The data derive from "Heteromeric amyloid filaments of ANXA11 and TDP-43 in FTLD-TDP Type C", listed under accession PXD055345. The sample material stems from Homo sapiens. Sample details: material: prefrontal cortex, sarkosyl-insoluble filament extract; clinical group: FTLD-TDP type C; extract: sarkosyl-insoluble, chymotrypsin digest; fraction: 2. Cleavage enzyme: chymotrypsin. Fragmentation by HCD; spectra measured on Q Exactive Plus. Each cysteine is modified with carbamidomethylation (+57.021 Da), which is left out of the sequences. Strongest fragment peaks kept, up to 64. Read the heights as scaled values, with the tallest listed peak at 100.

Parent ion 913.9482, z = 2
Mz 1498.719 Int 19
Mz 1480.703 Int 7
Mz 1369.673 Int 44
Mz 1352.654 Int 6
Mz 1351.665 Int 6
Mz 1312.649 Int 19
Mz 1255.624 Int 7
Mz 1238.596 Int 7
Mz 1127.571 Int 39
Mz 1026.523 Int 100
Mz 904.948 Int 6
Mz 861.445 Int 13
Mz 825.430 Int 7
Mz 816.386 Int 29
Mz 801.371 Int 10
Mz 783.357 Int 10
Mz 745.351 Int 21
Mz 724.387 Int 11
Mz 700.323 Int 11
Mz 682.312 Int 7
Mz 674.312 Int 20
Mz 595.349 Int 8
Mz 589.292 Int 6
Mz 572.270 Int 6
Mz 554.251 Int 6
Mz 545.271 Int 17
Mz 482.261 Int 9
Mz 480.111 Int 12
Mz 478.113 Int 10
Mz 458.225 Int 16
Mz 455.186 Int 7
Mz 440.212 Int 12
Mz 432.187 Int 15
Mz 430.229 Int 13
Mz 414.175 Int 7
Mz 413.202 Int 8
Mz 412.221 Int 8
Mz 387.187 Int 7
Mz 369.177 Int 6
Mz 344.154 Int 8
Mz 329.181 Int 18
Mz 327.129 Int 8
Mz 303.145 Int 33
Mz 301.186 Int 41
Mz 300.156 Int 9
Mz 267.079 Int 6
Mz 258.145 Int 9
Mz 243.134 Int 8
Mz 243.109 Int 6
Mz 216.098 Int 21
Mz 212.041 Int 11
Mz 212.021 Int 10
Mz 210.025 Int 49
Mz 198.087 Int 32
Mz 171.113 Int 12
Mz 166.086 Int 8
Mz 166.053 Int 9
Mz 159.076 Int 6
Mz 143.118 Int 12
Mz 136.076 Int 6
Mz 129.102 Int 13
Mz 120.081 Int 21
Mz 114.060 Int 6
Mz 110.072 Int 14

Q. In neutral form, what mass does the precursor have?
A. 1825.882 Da, i.e. (m/z − 1.00728) × 2.

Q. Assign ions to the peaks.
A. 110.07 [immonium H]; 120.08 [immonium F]; 143.12 [int. GL-28]; 159.08 [b2]; 166.09 [y1]; 171.11 [int. GL]; 198.09 [b3-18]; 216.10 [b3]; 243.11 [int. GGQ]; 243.13 [int. LE]; 258.15 [int. SGL]; 300.16 [int. GLE]; 301.19 [a4]; 303.15 [y2]; 329.18 [b4]; 344.15 [int. GGQT]; 387.19 [int. SGLE]; 414.18 [y3-18]; 430.23 [a5]; 432.19 [y3]; 440.21 [b5-18]; 458.23 [b5]; 482.26 [int. PIAAE]; 545.27 [y4]; 554.25 [b7-18]; 572.27 [b7]; 674.31 [y5]; 682.31 [b8-18]; 700.32 [b8]; 745.35 [y6]; 783.36 [b9-18]; 801.37 [b9]; 816.39 [y7]; 904.95 [p-18(2+)]; 1026.52 [y9]; 1127.57 [y10]; 1238.60 [y11-17]; 1255.62 [y11]; 1312.65 [y12]; 1351.67 [y13-18]; 1352.65 [y13-17]; 1369.67 [y13]; 1480.70 [y14-18]; 1498.72 [y14]

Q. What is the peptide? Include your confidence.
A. ASGLEGGQTPIAAEIEHF
ID confidence: 99%

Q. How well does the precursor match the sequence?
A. Using the theoretical m/z of 913.9496, one obtains an error of -1.5 ppm.

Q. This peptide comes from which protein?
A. Sodium/potassium-transporting ATPase subunit alpha-1 (ATP1A1, P05023), residues 274 to 291.

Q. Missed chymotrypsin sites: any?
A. Uncut after L4; total 1.

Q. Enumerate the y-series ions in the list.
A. y1, y2, y3, y4, y5, y6, y7, y9, y10, y11, y12, y13 and y14.